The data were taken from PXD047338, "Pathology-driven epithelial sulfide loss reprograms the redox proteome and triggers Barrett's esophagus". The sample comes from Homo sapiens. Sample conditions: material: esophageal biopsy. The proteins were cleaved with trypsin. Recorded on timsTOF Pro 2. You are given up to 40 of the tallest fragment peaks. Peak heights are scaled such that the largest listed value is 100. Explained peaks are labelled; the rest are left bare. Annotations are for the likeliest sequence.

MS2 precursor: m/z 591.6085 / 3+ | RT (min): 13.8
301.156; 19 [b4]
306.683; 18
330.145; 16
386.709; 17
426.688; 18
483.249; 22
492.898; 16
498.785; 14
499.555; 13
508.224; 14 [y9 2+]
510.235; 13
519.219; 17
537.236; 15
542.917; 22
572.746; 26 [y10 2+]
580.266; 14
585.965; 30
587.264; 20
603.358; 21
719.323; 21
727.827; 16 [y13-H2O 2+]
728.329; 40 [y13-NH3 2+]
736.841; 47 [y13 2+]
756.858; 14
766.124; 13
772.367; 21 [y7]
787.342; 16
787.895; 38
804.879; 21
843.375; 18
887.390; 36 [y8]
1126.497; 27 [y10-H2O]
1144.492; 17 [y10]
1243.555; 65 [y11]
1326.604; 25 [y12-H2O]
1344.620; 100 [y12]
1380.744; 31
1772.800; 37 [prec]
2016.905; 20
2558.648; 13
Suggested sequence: AGATQTVEQDSSHQTGR, probability 0.90
PTMs: none; Elemental formula: C69H113N25O30; Mass error: -2.7 ppm; Intensity explained: 50%; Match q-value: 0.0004; Species: Homo sapiens; Neutral mass: 1771.804 Da